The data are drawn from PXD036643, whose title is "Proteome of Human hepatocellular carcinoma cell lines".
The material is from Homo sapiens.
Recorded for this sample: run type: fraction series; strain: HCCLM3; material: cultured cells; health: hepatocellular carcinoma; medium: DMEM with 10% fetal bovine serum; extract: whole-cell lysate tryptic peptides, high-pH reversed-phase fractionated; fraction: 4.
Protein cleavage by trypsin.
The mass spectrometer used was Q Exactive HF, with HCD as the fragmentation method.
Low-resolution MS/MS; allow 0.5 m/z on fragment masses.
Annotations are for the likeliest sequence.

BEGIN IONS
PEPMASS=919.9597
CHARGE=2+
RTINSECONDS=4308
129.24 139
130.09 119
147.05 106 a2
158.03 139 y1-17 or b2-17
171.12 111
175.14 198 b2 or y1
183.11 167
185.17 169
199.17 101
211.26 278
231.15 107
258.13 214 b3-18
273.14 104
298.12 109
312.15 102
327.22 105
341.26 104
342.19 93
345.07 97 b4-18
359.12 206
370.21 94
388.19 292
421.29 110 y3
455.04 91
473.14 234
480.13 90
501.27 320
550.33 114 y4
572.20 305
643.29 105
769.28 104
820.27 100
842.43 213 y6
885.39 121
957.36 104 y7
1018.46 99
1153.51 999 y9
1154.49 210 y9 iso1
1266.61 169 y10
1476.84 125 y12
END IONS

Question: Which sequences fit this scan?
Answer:
#1 SSTSPLLPVDYEEFVR (prob. 99%)

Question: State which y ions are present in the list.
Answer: y3, y4, y6, y7, y9, y10 and y12.